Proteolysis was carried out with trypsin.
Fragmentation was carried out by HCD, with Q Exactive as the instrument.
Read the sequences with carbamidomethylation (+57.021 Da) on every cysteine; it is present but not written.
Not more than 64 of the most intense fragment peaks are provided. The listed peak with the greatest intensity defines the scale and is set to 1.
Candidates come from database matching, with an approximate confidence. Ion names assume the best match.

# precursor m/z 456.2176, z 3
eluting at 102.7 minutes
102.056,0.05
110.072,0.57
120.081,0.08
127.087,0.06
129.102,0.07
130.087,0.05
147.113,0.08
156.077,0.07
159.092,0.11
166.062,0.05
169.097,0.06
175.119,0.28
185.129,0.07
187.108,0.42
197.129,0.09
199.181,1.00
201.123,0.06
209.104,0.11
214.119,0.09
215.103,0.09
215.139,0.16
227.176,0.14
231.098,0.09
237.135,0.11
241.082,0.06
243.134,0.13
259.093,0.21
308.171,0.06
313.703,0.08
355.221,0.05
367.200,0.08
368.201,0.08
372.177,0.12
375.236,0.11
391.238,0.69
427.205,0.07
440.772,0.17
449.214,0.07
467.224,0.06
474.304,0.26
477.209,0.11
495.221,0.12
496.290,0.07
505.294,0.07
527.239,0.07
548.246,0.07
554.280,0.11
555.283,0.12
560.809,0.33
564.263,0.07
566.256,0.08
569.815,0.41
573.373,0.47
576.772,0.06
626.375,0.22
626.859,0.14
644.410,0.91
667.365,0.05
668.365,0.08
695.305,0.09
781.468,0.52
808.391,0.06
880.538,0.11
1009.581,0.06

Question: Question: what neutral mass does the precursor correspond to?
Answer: Using (m/z − 1.00728) × 3, the mass is 1365.631 Da.

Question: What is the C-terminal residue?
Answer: The residue is arginine (R).

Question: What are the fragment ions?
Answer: 175.119 -> y_1+, 427.205 -> y_3+, 564.263 -> y_4+, 695.305 -> y_5+, 808.391 -> y_6+, 527.239 -> y_8++, 576.772 -> y_9++, 215.103 -> b_2+, 187.108 -> a_2+, 110.072 -> imm. H

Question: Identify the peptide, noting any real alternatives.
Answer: DVVNMLMHHDR
P(correct): 99%
Likely co-fragmented peptide: LIEEVHAVVTVR/3 at m/z 455.60, with 227.176 -> b_2+, 375.236 -> y_3+, 474.304 -> y_4+, 573.373 -> y_5+, 644.410 -> y_6+, 781.468 -> y_7+, 880.538 -> y_8+, 1009.581 -> y_9+